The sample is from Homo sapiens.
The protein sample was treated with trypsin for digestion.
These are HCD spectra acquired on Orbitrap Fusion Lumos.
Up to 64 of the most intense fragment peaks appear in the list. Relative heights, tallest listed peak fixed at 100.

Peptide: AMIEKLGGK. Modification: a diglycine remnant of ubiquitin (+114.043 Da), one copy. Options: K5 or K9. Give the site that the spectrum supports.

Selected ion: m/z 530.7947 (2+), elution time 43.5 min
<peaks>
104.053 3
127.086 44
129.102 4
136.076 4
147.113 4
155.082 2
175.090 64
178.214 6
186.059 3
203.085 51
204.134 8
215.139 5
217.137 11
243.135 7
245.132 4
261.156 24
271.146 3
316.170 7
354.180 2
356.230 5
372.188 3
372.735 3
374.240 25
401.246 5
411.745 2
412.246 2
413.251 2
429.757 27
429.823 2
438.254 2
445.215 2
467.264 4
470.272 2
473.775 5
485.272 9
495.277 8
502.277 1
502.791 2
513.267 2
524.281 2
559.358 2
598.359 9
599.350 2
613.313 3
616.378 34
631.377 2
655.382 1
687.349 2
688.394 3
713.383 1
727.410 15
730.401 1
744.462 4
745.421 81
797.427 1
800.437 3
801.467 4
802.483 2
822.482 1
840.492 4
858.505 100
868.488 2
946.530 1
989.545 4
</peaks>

The evidence from y1 at 147.113, y2 at 204.134 and y4 at 374.240 fits K5 and not K9. The site is K5, that is, AMIEK[+114.0429]LGGK.

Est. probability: 99%
Fragment ions:
- y1, 147.113
- y2, 204.134
- y3, 261.156
- y4, 374.240
- y5, 616.378
- y6, 745.421
- y7, 858.505
- y7^2, 429.757
- y8, 989.545
- y8^2, 495.277
- b2, 203.085
- b3, 316.170
- b4, 445.215
- b5, 687.349
- b6, 800.437
- y1-H2O, 129.102
- y4-H2O, 356.230
- y5-NH3, 599.350
- y6-H2O, 727.410
- y7-H2O, 840.492
- a2, 175.090
- internal IE-CO, 215.139
- internal MI-CO, 217.137
- internal IE, 243.135
- internal MI, 245.132
- internal EK[+114.0429]-H2O, 354.180
- internal EK[+114.0429], 372.188
- internal K[+114.0429]LG, 413.251
- internal IEK[+114.0429]-H2O, 467.264
- internal K[+114.0429]LGG, 470.272
- internal IEK[+114.0429], 485.272
- internal IEK[+114.0429]L, 598.359
- imm M, 104.053